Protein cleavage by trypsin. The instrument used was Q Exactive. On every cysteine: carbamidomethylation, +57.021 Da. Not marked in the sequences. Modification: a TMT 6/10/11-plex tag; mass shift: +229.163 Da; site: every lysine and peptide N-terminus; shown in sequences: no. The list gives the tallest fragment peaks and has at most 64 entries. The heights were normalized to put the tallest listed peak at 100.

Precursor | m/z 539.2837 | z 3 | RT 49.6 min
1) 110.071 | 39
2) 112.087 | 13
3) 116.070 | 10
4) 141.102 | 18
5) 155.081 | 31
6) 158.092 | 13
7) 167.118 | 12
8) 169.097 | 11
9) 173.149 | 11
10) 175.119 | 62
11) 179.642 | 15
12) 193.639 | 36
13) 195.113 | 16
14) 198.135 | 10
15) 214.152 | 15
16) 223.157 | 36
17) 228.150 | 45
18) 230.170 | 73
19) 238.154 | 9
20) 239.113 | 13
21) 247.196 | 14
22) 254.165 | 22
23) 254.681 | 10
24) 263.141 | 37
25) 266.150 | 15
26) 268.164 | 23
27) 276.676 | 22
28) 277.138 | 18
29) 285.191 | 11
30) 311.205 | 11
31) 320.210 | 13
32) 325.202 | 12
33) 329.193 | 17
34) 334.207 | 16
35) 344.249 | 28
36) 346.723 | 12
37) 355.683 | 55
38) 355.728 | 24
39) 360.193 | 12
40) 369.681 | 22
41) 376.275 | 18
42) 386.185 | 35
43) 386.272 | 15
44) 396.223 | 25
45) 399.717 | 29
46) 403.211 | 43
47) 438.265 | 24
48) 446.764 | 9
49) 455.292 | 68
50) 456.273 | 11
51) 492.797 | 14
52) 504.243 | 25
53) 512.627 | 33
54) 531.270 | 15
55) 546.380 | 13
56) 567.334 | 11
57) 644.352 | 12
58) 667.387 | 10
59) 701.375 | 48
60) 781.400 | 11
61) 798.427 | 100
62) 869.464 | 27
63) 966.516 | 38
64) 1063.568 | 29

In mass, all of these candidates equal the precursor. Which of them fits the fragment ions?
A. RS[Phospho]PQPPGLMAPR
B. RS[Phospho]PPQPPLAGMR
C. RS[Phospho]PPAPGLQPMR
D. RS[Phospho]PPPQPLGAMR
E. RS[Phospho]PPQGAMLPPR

Answer: C
Matches among the b and y ions: 7 for A, 8 for B, 13 for C, 8 for D and 7 for E.

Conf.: 99%
Matched peaks: 175.119 [y1]; 403.211 [y3]; 531.270 [y4]; 644.352 [y5]; 701.375 [y6]; 798.427 [y7]; 399.717 [y7^2+]; 869.464 [y8]; 966.516 [y9]; 1063.568 [y10]; 386.272 [b1]; 193.639 [b1^2+]; 277.138 [b2^2+]; 158.092 [y1-17]; 386.185 [y3-17]; 781.400 [y7-17]; 455.292 [b2-98]; 228.150 [b2-98^2+]; 276.676 [b3-98^2+]; 325.202 [b4-98^2+]; 141.102 [int(PA-28)]; 155.081 [int(PG)]; 167.118 [int(PP-28)]; 169.097 [int(PA)]; 195.113 [int(PP)]; 266.150 [int(PPA)]; 268.164 [int(PGL)]; 396.223 [int(PGLQ)]; 112.087 [imm. R-17]; 230.170 [whole tag]